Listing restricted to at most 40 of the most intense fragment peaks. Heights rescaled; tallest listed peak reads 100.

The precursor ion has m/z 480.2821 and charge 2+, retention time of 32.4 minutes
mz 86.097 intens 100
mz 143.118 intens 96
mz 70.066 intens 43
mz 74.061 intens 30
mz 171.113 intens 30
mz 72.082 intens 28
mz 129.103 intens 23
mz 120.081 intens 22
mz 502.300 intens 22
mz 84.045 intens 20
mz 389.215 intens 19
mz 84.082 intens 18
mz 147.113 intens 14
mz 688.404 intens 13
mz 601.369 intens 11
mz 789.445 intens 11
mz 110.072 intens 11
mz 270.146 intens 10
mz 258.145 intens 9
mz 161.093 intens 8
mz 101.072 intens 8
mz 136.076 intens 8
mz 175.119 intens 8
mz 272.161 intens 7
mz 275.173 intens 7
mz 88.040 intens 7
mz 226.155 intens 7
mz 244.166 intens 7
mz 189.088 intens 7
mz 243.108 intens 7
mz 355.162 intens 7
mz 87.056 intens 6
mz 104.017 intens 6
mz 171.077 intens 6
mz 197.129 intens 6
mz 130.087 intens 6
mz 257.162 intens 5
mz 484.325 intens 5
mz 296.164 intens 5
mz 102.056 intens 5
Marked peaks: 72.082 -> imm V, 74.061 -> imm T, 84.045 -> imm Q-NH3, 84.082 -> imm K-NH3, 86.097 -> imm L/I, 87.056 -> imm N, 101.072 -> imm Q, 129.103 -> y1-H2O, 130.087 -> y1-NH3, 143.118 -> a2, 147.113 -> y1, 161.093 -> int TS-CO, 171.077 -> int TS-H2O, 171.113 -> b2, 189.088 -> int TS, 243.108 -> int NQ, 244.166 -> a3, 257.162 -> y2-H2O, 258.145 -> y2-NH3, 272.161 -> b3, 275.173 -> y2, 389.215 -> y3, 502.300 -> y4, 601.369 -> y5, 688.404 -> y6, 789.445 -> y7
First choice: GLTSVINQK
How sure: secure, 99%
Modifications: none; Bonds covered: 7 of 8; From protein: L-lactate dehydrogenase B chain (LDHB, P07195); Position in protein: 300-308; Measured neutral mass: 958.550 Da; Residues the ladder does not order: G1-L2

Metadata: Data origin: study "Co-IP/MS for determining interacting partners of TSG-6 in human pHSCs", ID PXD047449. The sample comes from Homo sapiens. The sample: material: primary hepatic stellate cells; treatment: vehicle (PBS); time: 1 h; extract: anti-His tag co-immunoprecipitation. Enzyme used for proteolysis: trypsin. Fragmentation was carried out by HCD, with Orbitrap Fusion as the instrument.